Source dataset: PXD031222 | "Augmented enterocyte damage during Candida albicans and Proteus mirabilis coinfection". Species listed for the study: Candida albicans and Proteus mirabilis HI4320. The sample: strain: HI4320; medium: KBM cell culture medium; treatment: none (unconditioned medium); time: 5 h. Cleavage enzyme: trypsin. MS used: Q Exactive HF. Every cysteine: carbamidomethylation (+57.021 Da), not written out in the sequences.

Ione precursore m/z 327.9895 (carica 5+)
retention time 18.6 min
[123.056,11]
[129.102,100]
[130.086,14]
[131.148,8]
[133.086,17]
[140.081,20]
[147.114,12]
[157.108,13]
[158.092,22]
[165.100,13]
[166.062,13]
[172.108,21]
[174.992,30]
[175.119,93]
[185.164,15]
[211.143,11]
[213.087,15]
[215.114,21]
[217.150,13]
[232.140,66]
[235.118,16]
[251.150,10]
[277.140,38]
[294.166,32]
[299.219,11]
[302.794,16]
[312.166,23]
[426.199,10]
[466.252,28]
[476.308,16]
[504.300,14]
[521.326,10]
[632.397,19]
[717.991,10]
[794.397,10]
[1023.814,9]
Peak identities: 175.119 y1; 232.140 y2; 165.100 y3²⁺; 466.252 y4; 794.397 y7; 251.150 b2; 504.300 b4; 157.108 y1-H2O; 158.092 y1-NH3; 215.114 y2-NH3; 312.166 y3-NH3; 476.308 a4; 426.199 internal PDNV
First choice: IHRPLKPDNVHPGR, 0.99
PTMs: none; Chemical formula: C72H118N26O18; Monoisotopic mass: 1634.9117 Da; Bond coverage: 7 of 13; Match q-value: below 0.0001; Source protein: Putative glucose-6-phosphate 1-epimerase (PMI1505, B4EXT8); Position in protein: 267-280; Organism: Proteus mirabilis; Precursor neutral mass: 1634.911 Da; Residues the ladder does not order: I1-H2, R3-P4, L5-P7, D8-V10